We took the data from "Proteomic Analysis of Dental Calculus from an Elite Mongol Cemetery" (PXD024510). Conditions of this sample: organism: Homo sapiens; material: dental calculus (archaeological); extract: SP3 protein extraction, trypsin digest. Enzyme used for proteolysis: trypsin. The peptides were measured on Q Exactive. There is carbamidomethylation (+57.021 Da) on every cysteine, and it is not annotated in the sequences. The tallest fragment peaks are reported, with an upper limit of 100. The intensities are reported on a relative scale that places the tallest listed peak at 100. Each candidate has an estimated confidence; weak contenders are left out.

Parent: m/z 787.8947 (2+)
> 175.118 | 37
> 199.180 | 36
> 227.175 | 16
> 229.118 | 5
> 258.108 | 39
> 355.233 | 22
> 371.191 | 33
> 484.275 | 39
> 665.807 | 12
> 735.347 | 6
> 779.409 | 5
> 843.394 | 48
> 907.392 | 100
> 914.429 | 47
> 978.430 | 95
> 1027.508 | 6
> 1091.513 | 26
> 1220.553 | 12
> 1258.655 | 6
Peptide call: LIQELAGDEAAMSAR
Confidence in the match: 85%
Chemical formula: C65H111N19O24S
Backbone bonds with an ion: 7 of 14
Measured neutral mass: 1573.775 Da
Residues the ladder does not order: G7-D8, E9-A14
Assignments: {"y1": 175.118, "a2": 199.180, "b2": 227.175, "int. QE": 258.108, "b3": 355.233, "int. IQE": 371.191, "b4": 484.275, "y13-H2O++": 665.807, "y7": 735.347, "y9": 907.392, "y10": 978.430, "y11": 1091.513, "y12": 1220.553}